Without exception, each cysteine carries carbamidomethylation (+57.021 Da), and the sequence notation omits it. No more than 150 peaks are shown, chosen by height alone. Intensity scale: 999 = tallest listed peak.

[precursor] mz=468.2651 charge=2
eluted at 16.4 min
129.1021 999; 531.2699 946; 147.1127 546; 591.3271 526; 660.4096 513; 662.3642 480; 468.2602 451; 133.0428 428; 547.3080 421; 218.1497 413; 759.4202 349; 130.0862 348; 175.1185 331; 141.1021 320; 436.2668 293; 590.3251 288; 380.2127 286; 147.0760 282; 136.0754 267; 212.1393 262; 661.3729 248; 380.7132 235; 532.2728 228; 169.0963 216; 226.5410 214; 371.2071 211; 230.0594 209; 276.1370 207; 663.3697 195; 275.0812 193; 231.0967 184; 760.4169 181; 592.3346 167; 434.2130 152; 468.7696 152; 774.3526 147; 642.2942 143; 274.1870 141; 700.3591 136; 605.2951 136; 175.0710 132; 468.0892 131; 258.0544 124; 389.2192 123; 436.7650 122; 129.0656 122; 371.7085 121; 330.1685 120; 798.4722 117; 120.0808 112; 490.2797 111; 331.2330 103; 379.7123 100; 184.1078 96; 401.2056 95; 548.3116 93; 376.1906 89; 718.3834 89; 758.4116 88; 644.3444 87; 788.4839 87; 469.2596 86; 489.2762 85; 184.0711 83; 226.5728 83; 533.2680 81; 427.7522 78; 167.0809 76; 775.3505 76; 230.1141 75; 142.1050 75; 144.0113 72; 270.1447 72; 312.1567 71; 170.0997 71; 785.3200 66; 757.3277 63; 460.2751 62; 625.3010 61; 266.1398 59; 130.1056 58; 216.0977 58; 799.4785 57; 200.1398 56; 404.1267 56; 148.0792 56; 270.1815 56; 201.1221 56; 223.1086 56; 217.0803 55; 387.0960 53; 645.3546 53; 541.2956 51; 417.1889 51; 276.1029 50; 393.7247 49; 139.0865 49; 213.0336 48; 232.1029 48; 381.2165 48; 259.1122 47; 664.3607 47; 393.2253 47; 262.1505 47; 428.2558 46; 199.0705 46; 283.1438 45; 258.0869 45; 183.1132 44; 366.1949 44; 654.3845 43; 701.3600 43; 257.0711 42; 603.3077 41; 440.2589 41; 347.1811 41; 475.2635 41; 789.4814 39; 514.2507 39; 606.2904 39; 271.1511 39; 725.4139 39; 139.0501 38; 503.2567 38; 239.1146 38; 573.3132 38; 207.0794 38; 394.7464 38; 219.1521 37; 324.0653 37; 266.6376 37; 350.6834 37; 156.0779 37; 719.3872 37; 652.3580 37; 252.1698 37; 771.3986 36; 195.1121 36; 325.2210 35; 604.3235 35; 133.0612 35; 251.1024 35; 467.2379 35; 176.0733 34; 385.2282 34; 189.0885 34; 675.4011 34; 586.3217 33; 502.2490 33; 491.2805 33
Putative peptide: M[Oxidation]KISEIAK, confident
Chemical formula: C40H74N10O13S; Matched intensity: 27%; Bond coverage: 7 of 7; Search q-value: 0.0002
Fragment matches: 147.1127 = y1, 218.1497 = y2, 331.2330 = y3, 460.2751 = y4, 547.3080 = y5, 788.4839 = y7, 394.7464 = y7^2, 276.1370 = b2, 389.2192 = b3, 605.2951 = b5, 718.3834 = b6, 129.1021 = y1-H2O, 130.0862 = y1-NH3, 200.1398 = y2-H2O, 201.1221 = y2-NH3, 212.1393 = b2-CH4SO, 259.1122 = b2-NH3, 325.2210 = b3-CH4SO, 371.2071 = b3-H2O, 230.1141 = b4-NH3^2, 541.2956 = b5-CH4SO, 654.3845 = b6-CH4SO, 725.4139 = b7-CH4SO, 771.3986 = b7-H2O, 436.2668 = precursor-CH4SO^2, 130.1056 = y1-H2O 13C, 219.1521 = y2 13C, 436.7650 = precursor-CH4SO^2 13C, 548.3116 = y5 13C, 719.3872 = b6 13C, 789.4814 = y7 13C

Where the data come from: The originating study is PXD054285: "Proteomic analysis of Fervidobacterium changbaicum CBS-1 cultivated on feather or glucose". The sample was prepared from Fervidobacterium changbaicum. Sample details: strain: CBS-1; genome: CP026721. Peptides were produced with trypsin as the protease. Which instrument? Orbitrap Exploris 480.